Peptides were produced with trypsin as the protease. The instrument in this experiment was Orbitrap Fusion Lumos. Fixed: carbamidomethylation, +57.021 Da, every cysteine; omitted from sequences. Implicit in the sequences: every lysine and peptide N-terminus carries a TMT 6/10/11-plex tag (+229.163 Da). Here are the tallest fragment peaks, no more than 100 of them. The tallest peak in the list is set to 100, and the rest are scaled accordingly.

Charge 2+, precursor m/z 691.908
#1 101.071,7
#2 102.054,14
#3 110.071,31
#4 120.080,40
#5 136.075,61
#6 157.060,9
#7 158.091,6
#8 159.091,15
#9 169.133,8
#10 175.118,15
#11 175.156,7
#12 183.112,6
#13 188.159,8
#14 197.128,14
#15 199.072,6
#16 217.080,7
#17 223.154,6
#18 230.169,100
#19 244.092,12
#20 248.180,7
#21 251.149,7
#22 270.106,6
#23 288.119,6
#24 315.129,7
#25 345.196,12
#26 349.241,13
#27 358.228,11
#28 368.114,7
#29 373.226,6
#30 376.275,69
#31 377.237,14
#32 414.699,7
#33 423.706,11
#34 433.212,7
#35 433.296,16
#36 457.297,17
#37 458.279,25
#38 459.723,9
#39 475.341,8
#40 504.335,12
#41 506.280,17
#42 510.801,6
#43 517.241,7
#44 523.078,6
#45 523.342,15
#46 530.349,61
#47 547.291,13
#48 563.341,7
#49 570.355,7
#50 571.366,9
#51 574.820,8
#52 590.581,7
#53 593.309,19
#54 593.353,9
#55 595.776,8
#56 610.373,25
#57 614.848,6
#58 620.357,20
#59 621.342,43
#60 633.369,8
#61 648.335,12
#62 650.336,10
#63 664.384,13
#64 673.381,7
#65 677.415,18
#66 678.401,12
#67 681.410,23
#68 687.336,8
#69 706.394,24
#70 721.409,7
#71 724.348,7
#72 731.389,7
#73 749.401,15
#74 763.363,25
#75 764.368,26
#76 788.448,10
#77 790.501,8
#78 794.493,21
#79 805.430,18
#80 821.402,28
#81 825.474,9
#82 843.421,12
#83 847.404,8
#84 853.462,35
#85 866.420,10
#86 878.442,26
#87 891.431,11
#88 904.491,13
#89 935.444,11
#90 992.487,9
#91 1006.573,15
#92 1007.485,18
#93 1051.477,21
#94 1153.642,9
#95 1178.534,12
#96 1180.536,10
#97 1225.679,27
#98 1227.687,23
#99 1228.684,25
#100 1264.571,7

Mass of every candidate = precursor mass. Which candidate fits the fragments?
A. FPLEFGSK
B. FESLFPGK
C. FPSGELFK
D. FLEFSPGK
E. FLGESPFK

B. The b and y ions that match come to 3 for A, 11 for B, 4 for C, 6 for D and 4 for E.

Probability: 99%
Peaks accounted for: 102.054 imm(E), 120.080 imm(F), 230.169 whole tag, 349.241 a1, 376.275 y1, 377.237 b1, 433.296 y2, 506.280 b2, 530.349 y3, 593.309 b3, 677.415 y4, 678.401 a4, 706.394 b4, 790.501 y5, 853.462 b5, 1006.573 y7